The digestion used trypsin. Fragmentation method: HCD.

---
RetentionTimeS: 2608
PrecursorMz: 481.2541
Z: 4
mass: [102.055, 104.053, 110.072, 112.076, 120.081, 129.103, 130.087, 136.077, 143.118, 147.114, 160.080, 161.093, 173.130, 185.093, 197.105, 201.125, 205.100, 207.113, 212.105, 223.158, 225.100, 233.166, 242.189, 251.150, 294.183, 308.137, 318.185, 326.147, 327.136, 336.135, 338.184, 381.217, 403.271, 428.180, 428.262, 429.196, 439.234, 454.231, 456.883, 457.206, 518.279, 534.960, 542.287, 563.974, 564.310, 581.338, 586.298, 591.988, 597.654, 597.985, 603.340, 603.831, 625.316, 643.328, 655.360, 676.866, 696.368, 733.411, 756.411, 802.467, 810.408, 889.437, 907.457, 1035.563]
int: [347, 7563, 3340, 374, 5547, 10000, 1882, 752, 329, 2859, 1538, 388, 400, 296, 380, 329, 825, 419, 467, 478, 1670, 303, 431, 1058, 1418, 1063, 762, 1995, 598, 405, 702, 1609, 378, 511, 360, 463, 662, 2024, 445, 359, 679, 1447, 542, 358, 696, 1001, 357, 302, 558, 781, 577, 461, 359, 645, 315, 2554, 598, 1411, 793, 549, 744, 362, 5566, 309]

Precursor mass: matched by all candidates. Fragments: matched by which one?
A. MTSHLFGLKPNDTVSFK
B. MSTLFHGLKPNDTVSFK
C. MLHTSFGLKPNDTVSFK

It's A: MTSHLFGLKPNDTVSFK. Count the b and y ions that match: 16 for A, 13 for B and 13 for C.

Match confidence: confident
Peak labels:
129.10: y1-H2O
104.05: immonium M
907.46: y8
120.08: immonium F
110.07: immonium H
147.11: y1
676.87: y12 2+
454.23: y8 2+
326.15: int TSH
130.09: y1-NH3
225.10: int SH
381.22: y3
534.96: y14 3+
294.18: y2
733.41: y13 2+
308.14: int TSH-H2O
251.15: int HL
581.34: y5
205.10: a2
597.99: y16 3+ 13C
318.19: int LFG
810.41: y7
338.18: int SHL
564.31: y5-NH3
518.28: y9 2+
439.23: int TSHL
696.37: y6
603.34: y11 2+
597.65: y16 3+
428.18: int PNDT
223.16: int HL-CO
212.11: int PN
242.19: int LK
173.13: int TV-CO
197.11: int SH-CO
889.44: y8-H2O
563.97: y15 3+
201.13: int TV
1035.56: y9